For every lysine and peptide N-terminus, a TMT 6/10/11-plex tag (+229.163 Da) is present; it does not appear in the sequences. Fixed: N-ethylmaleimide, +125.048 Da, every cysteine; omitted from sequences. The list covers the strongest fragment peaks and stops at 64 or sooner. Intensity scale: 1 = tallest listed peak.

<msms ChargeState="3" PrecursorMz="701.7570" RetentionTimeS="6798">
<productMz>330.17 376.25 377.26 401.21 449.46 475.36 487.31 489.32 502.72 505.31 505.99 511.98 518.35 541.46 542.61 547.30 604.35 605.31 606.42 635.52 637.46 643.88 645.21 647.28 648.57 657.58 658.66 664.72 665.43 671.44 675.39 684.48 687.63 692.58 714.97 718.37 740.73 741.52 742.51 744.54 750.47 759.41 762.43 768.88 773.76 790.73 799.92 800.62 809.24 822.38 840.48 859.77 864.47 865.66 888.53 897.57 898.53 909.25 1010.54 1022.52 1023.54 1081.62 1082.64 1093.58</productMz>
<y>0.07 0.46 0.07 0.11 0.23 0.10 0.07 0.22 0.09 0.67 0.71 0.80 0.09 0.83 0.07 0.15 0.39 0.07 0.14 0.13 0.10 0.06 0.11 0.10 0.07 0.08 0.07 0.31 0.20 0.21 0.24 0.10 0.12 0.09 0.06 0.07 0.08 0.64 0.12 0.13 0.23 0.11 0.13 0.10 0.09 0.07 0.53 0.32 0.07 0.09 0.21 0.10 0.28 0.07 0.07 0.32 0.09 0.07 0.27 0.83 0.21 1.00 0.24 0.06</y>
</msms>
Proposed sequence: LIDLGVGLAPYSAVEK (confidence 0.99)
Mods: only the fixed ones; Molecular formula: C92[13C]8H165N19[15N]2O27; Monoisotopic mass: 2102.2393 Da; Precursor error: +4.7 ppm; Cleavages seen: 10 of 15; Neutral mass: 2102.249 Da; Stretches of unproven order: L1-L4, G5-V6, P10-Y11
Assigned peaks: 376.25 (y1); 505.31 (y2); 604.35 (y3); 675.39 (y4); 762.43 (y5); 1022.52 (y7); 511.98 (y7^2+); 1093.58 (y8); 547.30 (y8^2+); 684.48 (b4); 840.48 (b6); 897.57 (b7); 1010.54 (b8); 505.99 (b8^2+); 1081.62 (b9); 541.46 (b9^2+); 671.44 (b11^2+); 714.97 (b12^2+); 750.47 (b13^2+); 799.92 (b14^2+); 864.47 (b15^2+); 487.31 (y2-H2O); 741.52 (b5 or b13-H2O^2+); 377.26 (y1 isotope); 605.31 (y3 isotope); 898.53 (b7 isotope); 1023.54 (y7 isotope); 1082.64 (b9 isotope)

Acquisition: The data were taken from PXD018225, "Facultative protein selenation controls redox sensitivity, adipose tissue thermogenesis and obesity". This sample is of Mus musculus origin. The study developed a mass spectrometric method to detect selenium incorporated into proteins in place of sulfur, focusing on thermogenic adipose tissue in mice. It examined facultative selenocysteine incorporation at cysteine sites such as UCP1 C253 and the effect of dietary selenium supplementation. Proteins were digested with trypsin. Acquisition details: instrument LTQ Orbitrap Velos, fragmentation CID. Fragments were measured at unit resolution, so match them within 0.5 m/z.